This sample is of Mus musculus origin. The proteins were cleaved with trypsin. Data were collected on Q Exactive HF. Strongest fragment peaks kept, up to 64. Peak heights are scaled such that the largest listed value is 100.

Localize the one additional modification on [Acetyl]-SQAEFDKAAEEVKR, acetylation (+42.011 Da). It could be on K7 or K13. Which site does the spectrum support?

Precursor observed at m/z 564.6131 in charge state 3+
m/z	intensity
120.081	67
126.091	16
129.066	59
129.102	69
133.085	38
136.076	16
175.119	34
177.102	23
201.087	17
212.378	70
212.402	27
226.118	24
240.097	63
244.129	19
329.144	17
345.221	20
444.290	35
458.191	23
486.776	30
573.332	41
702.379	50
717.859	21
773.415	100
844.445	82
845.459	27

y5 at 702.379, y6 at 773.415 and y7 at 844.445 can be matched with the modification on K13, but not with it on K7. So it is K13: [Acetyl]-SQAEFDKAAEEVK[Acetyl]R.

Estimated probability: 99%
Peak labels:
ion	m/z
imm(F)	120.08
imm(K(ac)-NH3)	126.09
y1	175.12
AE internal	201.09
b2-H2O	240.10
DK internal	244.13
b3	329.14
y2	345.22
y3	444.29
b4	458.19
y8++	486.78
y4	573.33
y5	702.38
y12++	717.86
y6	773.42
y7	844.45